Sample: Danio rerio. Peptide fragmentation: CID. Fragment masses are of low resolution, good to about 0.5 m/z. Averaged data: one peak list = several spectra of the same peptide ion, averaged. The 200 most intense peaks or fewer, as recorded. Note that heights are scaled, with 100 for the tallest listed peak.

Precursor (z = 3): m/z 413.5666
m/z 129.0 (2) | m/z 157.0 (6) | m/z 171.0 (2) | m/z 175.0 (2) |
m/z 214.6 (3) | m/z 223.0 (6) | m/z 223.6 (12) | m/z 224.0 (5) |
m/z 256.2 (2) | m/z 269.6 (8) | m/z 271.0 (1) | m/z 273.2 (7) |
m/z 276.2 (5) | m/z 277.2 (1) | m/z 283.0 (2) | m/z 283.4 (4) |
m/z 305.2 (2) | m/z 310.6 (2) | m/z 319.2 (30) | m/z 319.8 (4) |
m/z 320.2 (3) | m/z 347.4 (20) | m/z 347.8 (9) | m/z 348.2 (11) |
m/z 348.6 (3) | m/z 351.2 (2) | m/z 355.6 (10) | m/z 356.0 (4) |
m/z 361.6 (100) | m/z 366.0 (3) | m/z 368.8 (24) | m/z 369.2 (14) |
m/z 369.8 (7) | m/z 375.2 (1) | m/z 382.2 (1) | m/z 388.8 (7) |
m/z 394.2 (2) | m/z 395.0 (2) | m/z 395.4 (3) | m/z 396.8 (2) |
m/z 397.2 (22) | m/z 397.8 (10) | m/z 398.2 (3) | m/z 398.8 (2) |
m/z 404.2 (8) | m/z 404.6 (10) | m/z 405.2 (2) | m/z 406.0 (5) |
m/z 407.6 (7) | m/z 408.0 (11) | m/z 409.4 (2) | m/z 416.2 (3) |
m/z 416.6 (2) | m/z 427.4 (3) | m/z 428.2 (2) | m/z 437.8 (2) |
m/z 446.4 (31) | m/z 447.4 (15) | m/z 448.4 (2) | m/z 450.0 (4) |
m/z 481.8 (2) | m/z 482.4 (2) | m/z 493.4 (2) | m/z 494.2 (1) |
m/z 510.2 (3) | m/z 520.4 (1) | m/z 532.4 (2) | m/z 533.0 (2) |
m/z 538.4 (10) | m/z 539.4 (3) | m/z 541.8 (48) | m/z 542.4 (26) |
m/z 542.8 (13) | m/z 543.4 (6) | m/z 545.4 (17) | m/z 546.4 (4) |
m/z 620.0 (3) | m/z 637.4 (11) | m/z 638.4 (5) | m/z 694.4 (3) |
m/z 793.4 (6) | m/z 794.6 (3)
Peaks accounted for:
m/z 276.2: y2 +TR
m/z 347.4: y3 +A
m/z 446.4: y4 +V
m/z 545.4: y5 +V
m/z 366.0: y7++ +GQ
m/z 450.0: y9++ +AP
m/z 493.4: y10++ +S
m/z 541.8: y11++ +P
m/z 694.4: b8
m/z 347.8: b8++
m/z 793.4: b9 +V
m/z 397.2: b9++
m/z 408.0: precursor-H2O+++
m/z 546.4: y5 isotope
m/z 794.6: b9 isotope
Hits:
1. GVPSAPGQVVATR	near certain, 99%
Modifications: none
Formula: C53H91N17O17
Calculated monoisotopic mass: 1237.6779 Da
Share of listed intensity explained: 29%
Backbone bonds with an ion: 8 of 12